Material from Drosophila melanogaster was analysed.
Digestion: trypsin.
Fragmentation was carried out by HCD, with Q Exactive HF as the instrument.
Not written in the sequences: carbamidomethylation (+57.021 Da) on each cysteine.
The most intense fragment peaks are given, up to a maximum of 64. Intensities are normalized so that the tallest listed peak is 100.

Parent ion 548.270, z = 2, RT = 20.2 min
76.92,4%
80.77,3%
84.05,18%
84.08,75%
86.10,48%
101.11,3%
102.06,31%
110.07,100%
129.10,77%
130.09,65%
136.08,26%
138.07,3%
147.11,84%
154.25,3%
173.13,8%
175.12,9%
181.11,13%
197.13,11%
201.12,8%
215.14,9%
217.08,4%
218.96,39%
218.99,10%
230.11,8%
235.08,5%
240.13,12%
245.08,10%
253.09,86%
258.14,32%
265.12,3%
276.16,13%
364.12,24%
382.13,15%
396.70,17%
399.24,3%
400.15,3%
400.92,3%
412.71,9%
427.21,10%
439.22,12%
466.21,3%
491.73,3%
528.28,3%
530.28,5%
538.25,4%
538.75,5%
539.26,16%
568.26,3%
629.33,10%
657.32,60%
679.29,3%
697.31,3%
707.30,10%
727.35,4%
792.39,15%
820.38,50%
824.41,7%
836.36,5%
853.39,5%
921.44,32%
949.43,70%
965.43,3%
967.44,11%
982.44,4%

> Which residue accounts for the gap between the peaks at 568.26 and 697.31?
Subtraction gives 129.05, which matches the residue mass of glutamate (E) (129.04).

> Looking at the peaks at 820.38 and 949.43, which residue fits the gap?
Delta = 129.05; match: glutamate (E) (residue mass 129.04).

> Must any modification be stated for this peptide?
No, none.

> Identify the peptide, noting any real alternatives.
IEREEYEK, firm

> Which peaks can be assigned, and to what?
84.05 -> imm. E-H2O | 84.08 -> imm. K-NH3 | 86.10 -> imm. L/I | 101.11 -> imm. K | 102.06 -> imm. E | 129.10 -> y1-H2O | 130.09 -> y1-NH3 | 136.08 -> imm. Y | 147.11 -> y1 | 215.14 -> a2 | 258.14 -> y2-H2O | 276.16 -> y2 | 399.24 -> b3 | 427.21 -> y6^2 | 439.22 -> y3 | 466.21 -> b7-H2O^2 | 491.73 -> y7^2 | 528.28 -> b4 | 539.26 -> p-H2O^2 | 568.26 -> y4 | 629.33 -> a5 | 657.32 -> b5 | 679.29 -> y5-H2O | 697.31 -> y5 | 792.39 -> a6 | 820.38 -> b6 | 853.39 -> y6 | 921.44 -> a7 | 949.43 -> b7 | 965.43 -> y7-NH3 | 982.44 -> y7

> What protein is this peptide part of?
Cuticular protein 51A (Cpr51A, Q7JZW0), residues 29 to 36.

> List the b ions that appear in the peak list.
b3, b4, b5, b6 and b7.